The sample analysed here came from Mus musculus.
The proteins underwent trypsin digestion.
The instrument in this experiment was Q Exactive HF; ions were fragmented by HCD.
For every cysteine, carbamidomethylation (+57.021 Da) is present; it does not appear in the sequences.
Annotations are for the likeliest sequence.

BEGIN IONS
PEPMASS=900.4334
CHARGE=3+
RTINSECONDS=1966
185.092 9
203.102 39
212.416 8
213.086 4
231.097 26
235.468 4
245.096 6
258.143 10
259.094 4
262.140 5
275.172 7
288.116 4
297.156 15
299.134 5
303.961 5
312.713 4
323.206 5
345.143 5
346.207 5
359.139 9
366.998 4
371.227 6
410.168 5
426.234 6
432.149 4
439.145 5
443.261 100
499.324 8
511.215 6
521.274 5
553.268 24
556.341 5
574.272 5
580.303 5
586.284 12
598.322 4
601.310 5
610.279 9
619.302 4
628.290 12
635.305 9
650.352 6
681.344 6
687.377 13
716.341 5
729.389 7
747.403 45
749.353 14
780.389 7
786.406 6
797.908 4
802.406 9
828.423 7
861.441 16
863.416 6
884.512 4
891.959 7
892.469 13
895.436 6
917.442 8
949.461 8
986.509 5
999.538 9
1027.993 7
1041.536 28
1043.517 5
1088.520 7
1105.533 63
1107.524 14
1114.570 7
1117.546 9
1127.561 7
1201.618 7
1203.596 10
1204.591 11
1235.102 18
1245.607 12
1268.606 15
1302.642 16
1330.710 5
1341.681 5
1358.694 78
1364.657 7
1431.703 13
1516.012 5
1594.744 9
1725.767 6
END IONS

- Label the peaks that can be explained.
  262.140 -> y2 +DK | 650.352 -> y5 +PKY | 747.403 -> y6 +P | 861.441 -> y7 +N | 1105.533 -> y9 +PM(ox) | 553.268 -> y9^2 | 1268.606 -> y10 +Y | 1725.767 -> y14 | 1127.561 -> y19^2 | 1235.102 -> y22^2 +GGT | 231.097 -> b2 +TE | 288.116 -> b3 +G | 345.143 -> b4 +G | 1204.591 -> b12 | 1431.703 -> b14 +QV | 716.341 -> b14^2 | 1594.744 -> b15 +Y | 729.389 -> y6-H2O | 1041.536 -> y9-CH4SO | 1088.520 -> y9-NH3 | 521.274 -> y9-CH4SO^2 | 213.086 -> b2-H2O | 628.290 -> b7-H2O | 828.423 -> b9-H2O | 203.102 -> a2 | 323.206 -> int PPK | 359.139 -> int PM(ox)N

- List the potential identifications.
  TEGGTTVTVKDDQVYPM(ox)NPPKYDK
Conf.: 99%

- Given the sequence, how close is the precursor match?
  -0.5 ppm, based on a calculated m/z of 900.4338.

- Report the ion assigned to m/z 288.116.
  For m/z 288.116, the assignment is b3: the first 3 residues (TEG), charge 1+.